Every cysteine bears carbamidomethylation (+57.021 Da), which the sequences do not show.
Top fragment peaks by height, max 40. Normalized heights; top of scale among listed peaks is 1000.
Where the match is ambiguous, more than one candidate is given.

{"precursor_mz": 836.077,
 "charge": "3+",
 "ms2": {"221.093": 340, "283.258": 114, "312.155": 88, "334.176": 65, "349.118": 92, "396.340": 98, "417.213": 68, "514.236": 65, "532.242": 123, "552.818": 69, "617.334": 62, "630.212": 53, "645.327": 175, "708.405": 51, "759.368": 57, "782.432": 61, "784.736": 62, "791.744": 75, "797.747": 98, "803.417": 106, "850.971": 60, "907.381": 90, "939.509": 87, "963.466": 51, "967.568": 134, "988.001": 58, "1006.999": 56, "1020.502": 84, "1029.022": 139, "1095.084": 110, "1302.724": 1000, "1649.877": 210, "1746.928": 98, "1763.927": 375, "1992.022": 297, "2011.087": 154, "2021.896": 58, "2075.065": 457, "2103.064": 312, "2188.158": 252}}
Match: GYLT[Phospho]DLNSM[Oxidation]IPTHGGDINDIK[Label:2H(4)]K[Label:2H(4)]
Confidence: 98%
Other candidates: nothing close
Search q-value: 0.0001
From protein: Pre-mRNA-processing factor 6 (PRPF6, O94906)
Location: 272-293
Protein's organism: Homo sapiens
Measured neutral mass: 2505.209 Da
Matched peaks: y2 283.258; y3 396.340; y9 967.568; y10++ 552.818; y12 1302.724; y13++ 708.405; y15 1649.877; y16 1763.927; y18 1992.022; b2 221.093; b3 334.176; b5 630.212; y18-NH3++ 988.001; y19-H3PO4 2075.065; y20-H3PO4 2188.158; b4-H3PO4 417.213; b5-H3PO4 532.242; b6-H3PO4 645.327; b7-H3PO4 759.368; p-H3PO4+++ 803.417; NSM[Oxidation] internal 349.118

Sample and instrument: Taxon: Homo sapiens. Enzymatic digestion was performed using trypsin. Data acquired on Q Exactive HF-X. Note that fragments of known charge are reported as if singly charged.